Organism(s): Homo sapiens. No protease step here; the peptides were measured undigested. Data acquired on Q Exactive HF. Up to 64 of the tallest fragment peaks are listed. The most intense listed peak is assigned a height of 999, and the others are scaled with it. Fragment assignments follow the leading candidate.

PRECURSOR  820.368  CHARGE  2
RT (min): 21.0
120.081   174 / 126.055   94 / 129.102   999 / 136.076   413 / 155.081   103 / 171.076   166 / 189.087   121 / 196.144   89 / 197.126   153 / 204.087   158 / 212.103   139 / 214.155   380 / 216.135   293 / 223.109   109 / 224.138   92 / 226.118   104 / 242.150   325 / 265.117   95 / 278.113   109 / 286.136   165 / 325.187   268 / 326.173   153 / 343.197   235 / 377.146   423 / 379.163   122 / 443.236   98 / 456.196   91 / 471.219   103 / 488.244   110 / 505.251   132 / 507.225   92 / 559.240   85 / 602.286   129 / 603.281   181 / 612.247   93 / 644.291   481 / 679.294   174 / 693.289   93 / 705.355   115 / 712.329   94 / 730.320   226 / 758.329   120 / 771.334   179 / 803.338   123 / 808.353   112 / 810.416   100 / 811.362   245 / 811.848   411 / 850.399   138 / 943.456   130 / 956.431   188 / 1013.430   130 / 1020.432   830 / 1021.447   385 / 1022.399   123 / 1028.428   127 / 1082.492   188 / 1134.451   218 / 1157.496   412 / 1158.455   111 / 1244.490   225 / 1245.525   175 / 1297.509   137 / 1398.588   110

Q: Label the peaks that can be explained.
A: y3 +PNM[Oxidation] = 377.15; y4 +K = 505.25; y6 +SS = 679.29; y7 +E = 808.35; y9 +PD = 1020.43; y10 +N = 1134.45; y12 +TY = 1398.59; b2 +QL = 242.15; b3 +T = 343.20; y9-CH4SO = 956.43; b2-H2O = 224.14; b3-H2O = 325.19; b3-NH3 = 326.17; b4-H2O = 488.24; b5-H2O = 602.29; b5-NH3 = 603.28; a2 = 214.16; prec-H2O++ = 811.36; prec-NH3++ = 811.85; int. TYN = 379.16; int. PDESSK = 644.29; imm. Y = 136.08

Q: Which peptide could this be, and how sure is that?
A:
- QLTYNPDESSKPNM[Oxidation] (85%)
- QLTYNPDESSKP[Oxidation]NM (10%)